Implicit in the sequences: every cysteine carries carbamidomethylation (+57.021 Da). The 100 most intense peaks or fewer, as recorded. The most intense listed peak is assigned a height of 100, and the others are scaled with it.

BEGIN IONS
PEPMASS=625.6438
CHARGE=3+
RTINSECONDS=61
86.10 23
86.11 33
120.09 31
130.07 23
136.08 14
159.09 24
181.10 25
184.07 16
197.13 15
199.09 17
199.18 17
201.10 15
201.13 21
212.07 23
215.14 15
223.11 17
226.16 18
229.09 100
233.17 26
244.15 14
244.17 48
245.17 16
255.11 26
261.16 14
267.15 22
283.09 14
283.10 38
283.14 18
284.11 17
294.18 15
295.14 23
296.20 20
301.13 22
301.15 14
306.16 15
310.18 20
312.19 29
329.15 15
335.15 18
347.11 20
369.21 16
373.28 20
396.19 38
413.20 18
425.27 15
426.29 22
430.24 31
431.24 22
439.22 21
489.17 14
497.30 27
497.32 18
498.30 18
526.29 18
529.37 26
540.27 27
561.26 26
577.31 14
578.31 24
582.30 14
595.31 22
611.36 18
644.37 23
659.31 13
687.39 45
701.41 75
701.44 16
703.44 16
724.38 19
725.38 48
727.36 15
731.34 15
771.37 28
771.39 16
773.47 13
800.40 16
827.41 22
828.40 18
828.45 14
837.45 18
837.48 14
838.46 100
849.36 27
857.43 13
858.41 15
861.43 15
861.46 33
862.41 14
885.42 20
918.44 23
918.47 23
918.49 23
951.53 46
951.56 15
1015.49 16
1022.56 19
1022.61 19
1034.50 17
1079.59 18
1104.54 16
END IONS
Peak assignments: 373.28 y(3), 529.37 y(5), 701.41 y(7), 861.46 y(8), 918.47 y(9), 1104.54 y(10), 312.19 b(3), 425.27 b(4), 611.36 b(5), 771.39 b(6), 294.18 b(3)-18, 86.10 L/I immonium, 159.09 W immonium
Best hit: IPTLWCWGCGDGVILK
P(correct): 90%
Elemental formula: C86H131N21O22S2
Precursor mass error: -6.6 ppm
Intensity explained: 15%
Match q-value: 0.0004
Neutral mass: 1873.910 Da
Order not shown by the fragments: I1-T3, G10-D11, G12-V13, I14-K16

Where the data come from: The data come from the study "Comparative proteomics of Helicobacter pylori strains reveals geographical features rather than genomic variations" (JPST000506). Sample details: organism: Helicobacter pylori. Peptides were generated by digestion with trypsin.